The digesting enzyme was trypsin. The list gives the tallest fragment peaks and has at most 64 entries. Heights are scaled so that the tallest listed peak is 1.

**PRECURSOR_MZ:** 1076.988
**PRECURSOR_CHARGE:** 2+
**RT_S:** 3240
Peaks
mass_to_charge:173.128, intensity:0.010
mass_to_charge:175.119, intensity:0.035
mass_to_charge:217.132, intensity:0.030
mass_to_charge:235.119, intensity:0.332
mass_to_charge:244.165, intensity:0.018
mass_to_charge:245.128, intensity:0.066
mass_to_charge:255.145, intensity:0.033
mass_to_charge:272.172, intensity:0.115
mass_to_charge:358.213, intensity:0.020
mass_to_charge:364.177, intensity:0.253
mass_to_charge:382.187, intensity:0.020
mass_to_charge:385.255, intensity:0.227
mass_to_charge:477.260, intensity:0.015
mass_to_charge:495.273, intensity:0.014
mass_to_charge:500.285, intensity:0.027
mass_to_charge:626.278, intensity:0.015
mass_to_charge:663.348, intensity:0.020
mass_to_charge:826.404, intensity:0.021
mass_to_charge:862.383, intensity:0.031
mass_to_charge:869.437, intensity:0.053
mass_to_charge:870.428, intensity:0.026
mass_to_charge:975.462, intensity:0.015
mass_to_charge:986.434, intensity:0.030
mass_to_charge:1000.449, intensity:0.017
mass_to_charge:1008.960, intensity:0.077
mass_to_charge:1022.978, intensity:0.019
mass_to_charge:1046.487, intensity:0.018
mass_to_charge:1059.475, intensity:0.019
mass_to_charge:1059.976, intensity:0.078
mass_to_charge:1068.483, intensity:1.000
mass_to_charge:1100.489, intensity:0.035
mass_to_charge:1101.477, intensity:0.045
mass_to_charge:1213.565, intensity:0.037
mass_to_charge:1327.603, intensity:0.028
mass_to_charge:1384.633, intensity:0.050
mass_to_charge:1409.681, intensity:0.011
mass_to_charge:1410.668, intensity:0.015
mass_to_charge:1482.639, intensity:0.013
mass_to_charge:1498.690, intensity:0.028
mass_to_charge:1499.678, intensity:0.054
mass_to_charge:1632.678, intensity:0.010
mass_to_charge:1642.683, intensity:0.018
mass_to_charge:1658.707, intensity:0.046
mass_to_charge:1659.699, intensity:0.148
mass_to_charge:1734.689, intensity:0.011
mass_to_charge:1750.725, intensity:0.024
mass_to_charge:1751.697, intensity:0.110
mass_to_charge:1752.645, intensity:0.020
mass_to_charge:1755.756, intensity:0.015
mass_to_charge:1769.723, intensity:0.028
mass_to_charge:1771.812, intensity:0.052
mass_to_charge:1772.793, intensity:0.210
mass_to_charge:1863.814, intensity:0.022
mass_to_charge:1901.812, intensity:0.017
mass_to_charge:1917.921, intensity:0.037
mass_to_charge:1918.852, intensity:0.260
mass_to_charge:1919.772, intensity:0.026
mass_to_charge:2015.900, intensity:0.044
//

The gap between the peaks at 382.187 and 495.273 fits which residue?
Observed 113.086, residue mass 113.084, matched to leucine or isoleucine (L/I).

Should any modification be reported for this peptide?
Yes. The peptide carries the following: carbamidomethylation on C5 and carbamidomethylation on C11.

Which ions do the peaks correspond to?
| m/z | ion |
|---|---|
| 175.119 | y1 |
| 217.132 | int PF-CO |
| 235.119 | b2 |
| 245.128 | int PF |
| 255.145 | y2-NH3 |
| 272.172 | y2 |
| 358.213 | int PFI |
| 364.177 | b3-H2O |
| 382.187 | b3 |
| 385.255 | y3 |
| 477.260 | b4-H2O |
| 495.273 | b4 |
| 500.285 | y4 |
| 663.348 | y5 |
| 826.404 | y6 |
| 986.434 | y7 |
| 1068.483 | p-NH3 2+ |
| 1100.489 | y8 |
| 1213.565 | y9 |
| 1327.603 | y10 |
| 1384.633 | y11 |
| 1498.690 | y12 |
| 1658.707 | y13 |
| 1750.725 | b14-H2O |
| 1751.697 | b14-NH3 |
| 1771.812 | y14 |
| 1863.814 | b15-H2O |
| 1901.812 | y15-NH3 |
| 1918.852 | y15 |
| 2015.900 | y16 |

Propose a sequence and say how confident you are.
HPFIC(cam)NGNLNC(cam)YYDIPR (prob. 99%)

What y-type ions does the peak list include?
y1, y2, y3, y4, y5, y6, y7, y8, y9, y10, y11, y12, y13, y14, y15 and y16.